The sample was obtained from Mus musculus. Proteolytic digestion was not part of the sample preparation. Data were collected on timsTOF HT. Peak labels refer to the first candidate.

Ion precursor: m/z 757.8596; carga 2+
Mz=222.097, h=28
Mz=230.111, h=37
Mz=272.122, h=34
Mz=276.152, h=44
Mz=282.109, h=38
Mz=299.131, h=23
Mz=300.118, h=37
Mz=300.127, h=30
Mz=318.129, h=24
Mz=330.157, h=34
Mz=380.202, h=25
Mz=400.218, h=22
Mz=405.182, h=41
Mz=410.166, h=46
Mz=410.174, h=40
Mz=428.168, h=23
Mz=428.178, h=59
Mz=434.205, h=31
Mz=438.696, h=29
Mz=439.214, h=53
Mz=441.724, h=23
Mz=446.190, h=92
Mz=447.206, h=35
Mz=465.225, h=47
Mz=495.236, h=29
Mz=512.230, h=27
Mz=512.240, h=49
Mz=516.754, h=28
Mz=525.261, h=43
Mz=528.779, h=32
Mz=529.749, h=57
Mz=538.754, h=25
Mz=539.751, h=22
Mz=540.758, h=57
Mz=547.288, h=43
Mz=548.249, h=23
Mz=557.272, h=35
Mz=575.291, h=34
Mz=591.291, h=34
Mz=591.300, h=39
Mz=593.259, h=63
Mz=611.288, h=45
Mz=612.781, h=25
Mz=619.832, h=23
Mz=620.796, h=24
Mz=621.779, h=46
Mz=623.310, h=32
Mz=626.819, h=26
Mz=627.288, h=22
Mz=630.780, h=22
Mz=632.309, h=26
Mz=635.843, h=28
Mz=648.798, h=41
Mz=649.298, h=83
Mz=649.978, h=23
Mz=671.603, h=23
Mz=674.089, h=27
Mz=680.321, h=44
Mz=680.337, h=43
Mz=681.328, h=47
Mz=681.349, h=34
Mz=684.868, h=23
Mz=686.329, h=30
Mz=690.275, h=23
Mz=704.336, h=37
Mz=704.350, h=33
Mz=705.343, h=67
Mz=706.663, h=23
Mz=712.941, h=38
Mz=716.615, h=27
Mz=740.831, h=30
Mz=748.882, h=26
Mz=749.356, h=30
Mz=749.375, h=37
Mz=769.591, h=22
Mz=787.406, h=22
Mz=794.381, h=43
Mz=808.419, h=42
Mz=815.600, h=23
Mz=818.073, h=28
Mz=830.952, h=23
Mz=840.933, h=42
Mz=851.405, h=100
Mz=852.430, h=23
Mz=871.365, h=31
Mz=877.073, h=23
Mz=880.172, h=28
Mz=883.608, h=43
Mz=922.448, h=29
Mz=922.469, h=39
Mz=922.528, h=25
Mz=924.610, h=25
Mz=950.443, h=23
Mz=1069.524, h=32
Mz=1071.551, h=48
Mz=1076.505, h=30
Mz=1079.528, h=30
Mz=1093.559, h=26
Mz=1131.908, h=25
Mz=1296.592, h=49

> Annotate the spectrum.
y3+ +GLS (276.152), y4+ +Y (439.214), y6+ +PS (623.310), y7+ +G (680.321), y8+ +K (808.419), y9+ +N (922.469), y10+ +F (1069.524), b3+ +[Acetyl]-SST (318.129), b4+ +Q (446.190), b5+ +F (593.259), b9++ (495.236), b10+ +S (1076.505), b10++ (538.754), b12+ +YG (1296.592), b12++ (648.798), b13++ +L (705.343), b3-H2O+ (300.118), b4-H2O+ (428.178), b6-NH3+ (690.275), b10-H2O++ (529.749), b11-H2O++ (611.288), precursor-NH3++ (749.356)

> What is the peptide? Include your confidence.
[Acetyl]-SSTQFNKGPSYGLS (confidence 0.99)

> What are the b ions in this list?
b3, b4, b5, b9, b10, b12 and b13.

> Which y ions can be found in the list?
y3, y4, y6, y7, y8, y9 and y10.

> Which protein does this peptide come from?
Calponin-2 (Cnn2, Q08093), residues 2 to 15.